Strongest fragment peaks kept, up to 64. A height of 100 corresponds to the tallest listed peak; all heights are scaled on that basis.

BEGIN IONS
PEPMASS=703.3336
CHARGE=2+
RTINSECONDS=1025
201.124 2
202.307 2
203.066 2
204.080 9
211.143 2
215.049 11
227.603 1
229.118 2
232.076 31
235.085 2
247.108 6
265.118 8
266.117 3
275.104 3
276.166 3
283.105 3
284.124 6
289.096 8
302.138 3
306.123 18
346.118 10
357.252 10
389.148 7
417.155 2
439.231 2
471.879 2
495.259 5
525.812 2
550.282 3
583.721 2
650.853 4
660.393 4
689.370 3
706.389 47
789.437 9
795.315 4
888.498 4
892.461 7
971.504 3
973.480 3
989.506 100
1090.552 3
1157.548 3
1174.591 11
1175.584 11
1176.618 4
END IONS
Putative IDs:
1) AC(cam)GQPGEPGIYTR (99%)
PTMs: carbamidomethylation on C2; Calculated mass: 1404.6456 Da; Intensity explained: 71%; Backbone bonds with an ion: 7 of 12; Protein's organism: Galleria mellonella; Precursor neutral mass: 1404.653 Da; Residues the ladder does not order: A1-C2, G6-E7, P8-I10, T12-R13
Annotation: 276.17 -> y2 | 439.23 -> y3 | 706.39 -> y6 | 892.46 -> y8 | 989.51 -> y9 | 495.26 -> y9++ | 1174.59 -> y11 | 232.08 -> b2 | 289.10 -> b3 | 417.16 -> b4 | 689.37 -> y6-NH3 | 971.50 -> y9-H2O | 550.28 -> y10-H2O++ | 1157.55 -> y11-NH3 | 204.08 -> a2 | 247.11 -> int. YT-H2O | 265.12 -> int. YT | 284.12 -> int. PGE | 346.12 -> int. C(cam)GQ | 1175.58 -> y11 M+1

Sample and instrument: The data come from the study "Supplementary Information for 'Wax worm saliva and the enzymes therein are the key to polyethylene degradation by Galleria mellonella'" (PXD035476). The specimen is from Galleria mellonella. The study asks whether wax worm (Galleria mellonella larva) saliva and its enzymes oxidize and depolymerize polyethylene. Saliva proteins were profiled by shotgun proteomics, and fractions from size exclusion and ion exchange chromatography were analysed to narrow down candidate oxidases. Sample details: material: saliva; time: larva; medium: beeswax. Digest: trypsin. Acquisition was done on Q Exactive HF.